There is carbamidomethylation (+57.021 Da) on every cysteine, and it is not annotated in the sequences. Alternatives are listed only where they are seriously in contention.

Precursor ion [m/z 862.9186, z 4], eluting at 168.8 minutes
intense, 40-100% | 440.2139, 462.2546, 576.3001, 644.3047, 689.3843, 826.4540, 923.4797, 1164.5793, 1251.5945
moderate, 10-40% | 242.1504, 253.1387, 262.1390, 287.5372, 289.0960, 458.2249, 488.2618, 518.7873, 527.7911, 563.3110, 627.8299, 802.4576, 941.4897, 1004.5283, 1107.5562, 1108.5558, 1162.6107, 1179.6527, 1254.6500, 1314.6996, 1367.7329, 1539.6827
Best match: DIKPETVGTIAEILQDWCQSCDSILNSIDK - 0.90
Modifications: only the fixed ones; Bond coverage: 14 of 29; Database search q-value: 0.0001; Protein: PCI domain-containing protein (NEMVEDRAFT_v1g244366, A7SCT7); Residues: 162-191; Species: Nematostella vectensis; Measured neutral mass: 3447.645 Da
Fragment ions:
internal-LQ	242.1504
y2	262.1390
internal-CQ	289.0960
y4	462.2546
b10-H2O++	518.7873
b10++	527.7911
b11++	563.3110
y5	576.3001
b12++	627.8299
y6	689.3843
y7	802.4576
b9-H2O	923.4797
b9	941.4897
y9	1004.5283
y10	1164.5793
y11	1251.5945
b12	1254.6500
b13	1367.7329
y13	1539.6827

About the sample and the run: The material is from Nematostella vectensis. Digest: trypsin. For these measurements the instrument was Q Exactive and fragmentation was done by HCD.